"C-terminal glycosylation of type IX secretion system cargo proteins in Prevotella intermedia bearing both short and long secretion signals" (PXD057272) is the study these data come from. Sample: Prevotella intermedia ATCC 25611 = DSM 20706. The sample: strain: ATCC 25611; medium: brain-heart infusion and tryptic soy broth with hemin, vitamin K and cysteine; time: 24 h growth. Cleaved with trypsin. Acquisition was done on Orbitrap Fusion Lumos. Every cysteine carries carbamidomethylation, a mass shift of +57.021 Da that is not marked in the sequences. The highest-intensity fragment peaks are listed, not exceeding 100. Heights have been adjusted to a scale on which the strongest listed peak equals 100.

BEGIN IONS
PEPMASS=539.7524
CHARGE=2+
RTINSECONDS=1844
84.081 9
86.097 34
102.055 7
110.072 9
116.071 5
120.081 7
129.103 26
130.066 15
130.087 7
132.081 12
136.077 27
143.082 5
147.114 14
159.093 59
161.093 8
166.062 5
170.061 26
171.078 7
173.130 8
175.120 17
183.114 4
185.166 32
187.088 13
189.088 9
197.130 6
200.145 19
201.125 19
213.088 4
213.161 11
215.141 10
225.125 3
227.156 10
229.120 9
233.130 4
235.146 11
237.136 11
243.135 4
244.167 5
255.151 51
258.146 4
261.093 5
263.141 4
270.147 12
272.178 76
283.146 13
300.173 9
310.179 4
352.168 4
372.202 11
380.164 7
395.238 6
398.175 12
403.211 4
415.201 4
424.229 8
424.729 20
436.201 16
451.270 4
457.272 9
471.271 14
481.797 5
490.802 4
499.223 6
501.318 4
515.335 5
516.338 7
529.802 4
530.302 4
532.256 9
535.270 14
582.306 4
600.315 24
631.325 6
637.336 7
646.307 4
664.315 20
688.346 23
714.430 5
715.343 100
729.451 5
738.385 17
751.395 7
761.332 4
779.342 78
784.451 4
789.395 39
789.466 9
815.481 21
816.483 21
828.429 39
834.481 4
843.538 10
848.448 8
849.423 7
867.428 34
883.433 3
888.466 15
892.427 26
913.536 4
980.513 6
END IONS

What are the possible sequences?
WLDEVNM(+15.99)R [99%]

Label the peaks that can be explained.
y1 at 175.12 | y3 at 436.20 | y4 at 535.27 | y5 at 664.32 | y6 at 779.34 | y7 at 892.43 | b2 at 300.17 | b3 at 415.20 | y3-CH4SO at 372.20 | y4-CH4SO at 471.27 | y5-CH4SO at 600.32 | y5-H2O at 646.31 | y6-CH4SO at 715.34 | y6-H2O at 761.33 | y7-CH4SO at 828.43 | a2 at 272.18 | imm. L/I at 86.10 | imm. E at 102.06 | imm. W at 159.09
Likely co-fragmented peptide: VLETGEYIR (2+, m/z 540.29): b2 at 213.16 | y3 at 451.27 | y5 at 637.34 | y6 at 738.39 | y7 at 867.43 | y8 at 980.51